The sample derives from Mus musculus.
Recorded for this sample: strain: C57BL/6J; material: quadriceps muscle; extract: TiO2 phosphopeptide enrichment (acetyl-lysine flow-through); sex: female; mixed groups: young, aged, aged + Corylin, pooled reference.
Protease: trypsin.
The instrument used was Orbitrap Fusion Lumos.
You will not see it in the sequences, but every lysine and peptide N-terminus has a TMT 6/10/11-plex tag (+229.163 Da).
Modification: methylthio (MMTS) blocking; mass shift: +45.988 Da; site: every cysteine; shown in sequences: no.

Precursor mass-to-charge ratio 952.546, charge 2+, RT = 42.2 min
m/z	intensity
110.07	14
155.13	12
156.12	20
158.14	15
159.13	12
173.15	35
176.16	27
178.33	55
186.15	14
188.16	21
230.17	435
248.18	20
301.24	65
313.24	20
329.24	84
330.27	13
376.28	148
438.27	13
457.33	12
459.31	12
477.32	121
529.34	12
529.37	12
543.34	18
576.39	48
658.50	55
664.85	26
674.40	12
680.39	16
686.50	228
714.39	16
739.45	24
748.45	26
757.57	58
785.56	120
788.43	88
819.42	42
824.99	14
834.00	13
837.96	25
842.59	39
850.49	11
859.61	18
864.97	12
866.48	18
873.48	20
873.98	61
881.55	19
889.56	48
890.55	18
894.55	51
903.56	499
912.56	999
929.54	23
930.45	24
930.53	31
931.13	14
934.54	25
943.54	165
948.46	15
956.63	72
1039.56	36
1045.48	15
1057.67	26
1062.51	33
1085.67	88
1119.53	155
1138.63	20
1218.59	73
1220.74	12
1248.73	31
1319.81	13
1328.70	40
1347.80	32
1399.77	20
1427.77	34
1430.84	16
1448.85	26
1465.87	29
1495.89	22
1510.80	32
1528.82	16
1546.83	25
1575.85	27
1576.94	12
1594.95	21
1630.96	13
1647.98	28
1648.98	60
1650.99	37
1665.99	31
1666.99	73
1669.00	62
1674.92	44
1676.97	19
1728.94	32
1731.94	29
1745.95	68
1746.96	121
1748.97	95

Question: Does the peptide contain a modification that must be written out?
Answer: Yes, the following: phosphorylation on Y7.

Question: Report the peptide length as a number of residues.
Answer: 10 amino acid residues.

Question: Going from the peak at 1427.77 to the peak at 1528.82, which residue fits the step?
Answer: Gap: 101.05 | Match: threonine (T) | Residue mass: 101.05

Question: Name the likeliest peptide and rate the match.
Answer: VKVGNEY[Phospho]VTK, probability 99%

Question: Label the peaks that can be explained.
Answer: 376.28 y1 +K, 477.32 y2 +T, 576.39 y3 +V, 819.42 y4 +Y[Phospho], 948.46 y5 +E, 1062.51 y6 +N, 1119.53 y7 +G, 1218.59 y8 +V, 1575.85 y9 +K, 788.43 y9++, 329.24 b1 +V, 686.50 b2 +K, 785.56 b3 +V, 842.59 b4 +G, 956.63 b5 +N, 1085.67 b6 +E, 543.34 b6++, 1328.70 b7 +Y[Phospho], 664.85 b7++, 1427.77 b8 +V, 714.39 b8++, 1528.82 b9 +T, 459.31 y2-H2O, 930.45 y5-H2O, 1045.48 y6-NH3, 1510.80 b9-H2O, 301.24 a1, 658.50 a2, 757.57 a3, 1057.67 a6, 1399.77 a8, 903.56 precursor-H3PO4++, 943.54 precursor-H2O++, 457.33 int(KV), 230.17 whole tag

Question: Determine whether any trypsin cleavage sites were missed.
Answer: 1 altogether: after K2.

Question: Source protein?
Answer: Myosin-2 (Myh2, G3UW82), residues 407 to 416; the same sequence is also encoded elsewhere (other genes: 7).

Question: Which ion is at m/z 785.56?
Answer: The signal at m/z 785.56 is annotated b3: the first 3 residues (VKV), charge 1+.

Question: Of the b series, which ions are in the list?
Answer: b1, b2, b3, b4, b5, b6, b7, b8 and b9.